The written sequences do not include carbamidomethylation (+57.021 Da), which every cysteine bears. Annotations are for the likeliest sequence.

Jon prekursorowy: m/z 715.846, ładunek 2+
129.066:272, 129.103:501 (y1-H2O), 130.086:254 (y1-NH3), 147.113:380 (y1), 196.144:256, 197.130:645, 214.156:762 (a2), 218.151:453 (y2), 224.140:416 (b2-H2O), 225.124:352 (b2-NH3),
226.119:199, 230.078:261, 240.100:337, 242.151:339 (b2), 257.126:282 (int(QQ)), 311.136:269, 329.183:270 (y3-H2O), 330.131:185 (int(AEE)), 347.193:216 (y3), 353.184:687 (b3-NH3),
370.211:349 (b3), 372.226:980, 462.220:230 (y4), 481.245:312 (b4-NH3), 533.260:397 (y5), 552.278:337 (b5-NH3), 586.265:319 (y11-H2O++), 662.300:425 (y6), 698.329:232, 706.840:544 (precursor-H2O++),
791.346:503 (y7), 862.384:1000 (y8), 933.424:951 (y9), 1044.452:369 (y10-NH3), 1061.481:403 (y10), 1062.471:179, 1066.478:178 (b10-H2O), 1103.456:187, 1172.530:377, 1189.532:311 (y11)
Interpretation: QLQQAAEEADEAK (99%)
Modified residues: none; Neutral mass: 1429.677 Da; Residues whose order the peaks leave open: Q1-L2

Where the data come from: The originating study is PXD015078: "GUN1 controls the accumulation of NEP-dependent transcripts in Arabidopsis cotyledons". Origin (species): Arabidopsis thaliana. Recorded for this sample: strain: Col-0; genotype: wild type; material: seedlings (cotyledons); treatment: lincomycin; time: 6 days after sowing; extract: soluble protein fraction. Protease for the digest: trypsin. Recorded on Q Exactive.